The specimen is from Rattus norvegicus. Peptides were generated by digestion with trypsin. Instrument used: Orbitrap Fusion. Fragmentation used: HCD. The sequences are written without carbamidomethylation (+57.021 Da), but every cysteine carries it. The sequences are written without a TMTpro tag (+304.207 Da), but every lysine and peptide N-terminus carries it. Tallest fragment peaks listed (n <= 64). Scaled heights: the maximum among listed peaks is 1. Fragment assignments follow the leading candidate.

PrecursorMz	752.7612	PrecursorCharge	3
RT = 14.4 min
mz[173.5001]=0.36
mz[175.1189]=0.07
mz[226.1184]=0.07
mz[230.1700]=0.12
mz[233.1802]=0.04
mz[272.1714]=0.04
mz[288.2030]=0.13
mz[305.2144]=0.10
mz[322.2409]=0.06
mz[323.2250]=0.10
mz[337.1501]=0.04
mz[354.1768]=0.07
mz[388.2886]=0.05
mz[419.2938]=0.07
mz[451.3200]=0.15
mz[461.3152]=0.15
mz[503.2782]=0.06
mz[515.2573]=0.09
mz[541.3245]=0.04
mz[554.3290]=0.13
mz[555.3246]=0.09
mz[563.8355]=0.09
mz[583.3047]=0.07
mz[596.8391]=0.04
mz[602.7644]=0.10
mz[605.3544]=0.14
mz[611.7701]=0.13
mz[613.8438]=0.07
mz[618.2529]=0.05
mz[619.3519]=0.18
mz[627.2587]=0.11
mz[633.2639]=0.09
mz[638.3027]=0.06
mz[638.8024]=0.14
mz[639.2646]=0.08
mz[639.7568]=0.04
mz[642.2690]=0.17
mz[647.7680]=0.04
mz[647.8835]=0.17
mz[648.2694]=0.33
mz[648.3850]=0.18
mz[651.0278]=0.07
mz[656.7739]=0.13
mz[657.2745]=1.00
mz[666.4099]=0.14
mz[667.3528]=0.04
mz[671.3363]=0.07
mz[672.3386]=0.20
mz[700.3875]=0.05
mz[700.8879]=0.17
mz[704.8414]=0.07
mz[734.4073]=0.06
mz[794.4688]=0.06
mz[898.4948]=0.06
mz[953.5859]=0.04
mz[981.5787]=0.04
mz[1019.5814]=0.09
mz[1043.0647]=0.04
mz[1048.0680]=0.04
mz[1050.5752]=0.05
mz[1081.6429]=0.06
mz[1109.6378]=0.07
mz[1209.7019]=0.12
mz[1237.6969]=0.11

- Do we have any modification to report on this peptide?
  No.

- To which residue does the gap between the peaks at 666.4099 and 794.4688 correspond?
  Taking the difference yields 128.0589, in agreement with glutamine (Q), residue mass 128.0586.

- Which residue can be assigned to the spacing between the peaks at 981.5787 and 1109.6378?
  The gap equals 128.0591 and corresponds to glutamine (Q), which has a residue mass of 128.0586.

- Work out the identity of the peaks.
  451.32 is y1 | 666.41 is y3 | 794.47 is y4 | 1019.58 is y6 | 461.32 is b1 | 981.58 is b6 | 1109.64 is b7 | 555.32 is b7^2 | 1237.70 is b8 | 619.35 is b8^2 | 953.59 is a6 | 1081.64 is a7 | 1209.70 is a8 | 305.21 is whole tag

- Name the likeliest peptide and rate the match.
  RPPPTQQQPQQSQK, probability 99%

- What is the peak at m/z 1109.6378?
  mz=1109.6378; ion=b7; description=the first 7 residues (RPPPTQQ), charge 1+

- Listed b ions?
  b1, b6, b7 and b8.

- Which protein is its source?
  CXXC-type zinc finger protein 1 (Cxxc1, F7EKZ5), residues 242 to 255.